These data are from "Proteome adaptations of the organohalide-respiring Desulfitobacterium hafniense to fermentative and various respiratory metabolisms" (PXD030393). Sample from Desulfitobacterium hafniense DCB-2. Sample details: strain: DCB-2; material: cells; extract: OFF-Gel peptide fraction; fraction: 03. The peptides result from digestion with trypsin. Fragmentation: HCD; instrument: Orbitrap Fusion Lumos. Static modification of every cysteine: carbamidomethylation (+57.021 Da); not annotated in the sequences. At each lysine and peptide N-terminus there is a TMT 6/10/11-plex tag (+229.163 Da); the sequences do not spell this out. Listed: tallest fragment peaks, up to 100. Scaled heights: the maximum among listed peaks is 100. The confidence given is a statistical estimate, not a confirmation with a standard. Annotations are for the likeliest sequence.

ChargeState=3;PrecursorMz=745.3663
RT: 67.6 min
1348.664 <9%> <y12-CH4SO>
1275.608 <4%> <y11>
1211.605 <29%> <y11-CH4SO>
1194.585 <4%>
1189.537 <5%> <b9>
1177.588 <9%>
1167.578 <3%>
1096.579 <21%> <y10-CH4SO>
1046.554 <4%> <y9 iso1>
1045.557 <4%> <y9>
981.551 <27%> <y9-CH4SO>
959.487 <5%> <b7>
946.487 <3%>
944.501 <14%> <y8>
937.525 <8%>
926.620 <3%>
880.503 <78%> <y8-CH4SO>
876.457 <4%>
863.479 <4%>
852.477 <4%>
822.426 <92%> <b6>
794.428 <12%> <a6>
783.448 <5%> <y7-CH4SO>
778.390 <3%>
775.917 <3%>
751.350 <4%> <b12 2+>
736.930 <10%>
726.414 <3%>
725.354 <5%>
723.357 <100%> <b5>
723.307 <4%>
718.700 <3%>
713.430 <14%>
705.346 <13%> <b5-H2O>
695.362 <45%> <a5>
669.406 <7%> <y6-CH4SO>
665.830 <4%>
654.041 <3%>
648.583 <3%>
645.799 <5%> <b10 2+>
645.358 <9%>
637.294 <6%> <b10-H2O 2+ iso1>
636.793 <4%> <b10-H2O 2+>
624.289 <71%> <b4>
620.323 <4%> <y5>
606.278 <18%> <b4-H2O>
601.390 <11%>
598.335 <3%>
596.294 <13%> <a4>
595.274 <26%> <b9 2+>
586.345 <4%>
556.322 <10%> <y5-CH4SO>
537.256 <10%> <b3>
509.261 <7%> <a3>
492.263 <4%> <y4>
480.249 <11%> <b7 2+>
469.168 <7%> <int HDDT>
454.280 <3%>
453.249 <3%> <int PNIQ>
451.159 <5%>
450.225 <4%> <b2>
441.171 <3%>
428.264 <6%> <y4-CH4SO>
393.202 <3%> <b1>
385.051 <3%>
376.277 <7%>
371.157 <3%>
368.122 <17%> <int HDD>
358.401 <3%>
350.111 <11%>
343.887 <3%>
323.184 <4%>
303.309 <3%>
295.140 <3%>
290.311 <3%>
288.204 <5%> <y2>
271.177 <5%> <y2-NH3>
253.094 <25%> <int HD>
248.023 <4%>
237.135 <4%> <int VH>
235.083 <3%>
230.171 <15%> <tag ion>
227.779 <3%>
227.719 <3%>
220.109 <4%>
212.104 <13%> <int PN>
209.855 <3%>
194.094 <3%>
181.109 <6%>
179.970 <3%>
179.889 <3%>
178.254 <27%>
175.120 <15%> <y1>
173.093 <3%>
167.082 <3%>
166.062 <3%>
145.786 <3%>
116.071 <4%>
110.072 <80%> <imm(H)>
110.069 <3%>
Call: M(+31.99)GSSVVHDDTPNIQGM(+15.99)IR
Est. probability: 90%
Lower-ranked matches: none close
Monoisotopic mass: 2233.0670 Da | Explained intensity: 77% | Backbone bonds with an ion: 14 of 17 | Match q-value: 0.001 | Source protein: Large ribosomal subunit protein uL30 (rpmD, B8G1Y4)